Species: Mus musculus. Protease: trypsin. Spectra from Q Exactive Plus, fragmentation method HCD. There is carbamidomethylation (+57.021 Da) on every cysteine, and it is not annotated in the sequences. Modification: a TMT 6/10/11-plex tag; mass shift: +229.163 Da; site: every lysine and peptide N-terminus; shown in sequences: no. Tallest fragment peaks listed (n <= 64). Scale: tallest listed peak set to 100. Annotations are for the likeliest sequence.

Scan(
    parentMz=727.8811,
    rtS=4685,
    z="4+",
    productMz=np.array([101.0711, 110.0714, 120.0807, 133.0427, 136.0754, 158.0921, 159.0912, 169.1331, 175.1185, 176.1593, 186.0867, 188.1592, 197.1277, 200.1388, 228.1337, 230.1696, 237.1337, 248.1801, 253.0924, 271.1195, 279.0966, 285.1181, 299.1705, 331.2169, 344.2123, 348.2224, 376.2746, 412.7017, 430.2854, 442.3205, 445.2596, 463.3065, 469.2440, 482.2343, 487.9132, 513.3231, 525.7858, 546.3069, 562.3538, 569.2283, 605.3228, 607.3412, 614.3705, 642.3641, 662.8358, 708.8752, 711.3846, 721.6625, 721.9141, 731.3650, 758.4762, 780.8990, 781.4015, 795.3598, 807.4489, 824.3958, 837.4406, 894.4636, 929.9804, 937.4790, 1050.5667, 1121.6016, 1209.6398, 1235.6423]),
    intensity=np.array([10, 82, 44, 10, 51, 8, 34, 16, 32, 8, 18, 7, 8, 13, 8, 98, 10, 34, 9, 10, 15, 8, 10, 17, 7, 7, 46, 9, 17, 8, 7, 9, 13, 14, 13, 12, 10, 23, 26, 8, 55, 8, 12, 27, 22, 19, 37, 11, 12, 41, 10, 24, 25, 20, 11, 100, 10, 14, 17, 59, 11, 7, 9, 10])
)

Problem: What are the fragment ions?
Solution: 175.1185 y1, 482.2343 y4, 795.3598 y7, 1209.6398 y9, 605.3228 y9(2+), 662.8358 y10(2+), 731.3650 y11(2+), 487.9132 y11(3+), 780.8990 y12(2+), 837.4406 y13(2+), 894.4636 y14(2+), 929.9804 y15(2+), 344.2123 b1, 445.2596 b2, 546.3069 b3, 824.3958 b5, 937.4790 b6, 1050.5667 b7, 1121.6016 b8, 1235.6423 b9, 158.0921 y1-NH3, 186.0867 internal AN, 200.1388 internal NI-CO, 228.1337 internal NI, 237.1337 internal VH, 253.0924 internal HD, 279.0966 internal YD, 299.1705 internal IAN, 110.0714 immonium H, 136.0754 immonium Y, 230.1696 whole tag, 781.4015 y12(2+)+i

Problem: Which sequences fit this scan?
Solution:
1. NTTYDLIANIVHDGKPSEGSYR, probability 99%

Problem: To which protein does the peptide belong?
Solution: Ubiquitin carboxyl-terminal hydrolase 39 (Usp39, Q3TIX9), residues 493 to 514.

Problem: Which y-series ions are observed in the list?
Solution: y1, y4, y7, y9, y10, y11, y12, y13, y14 and y15.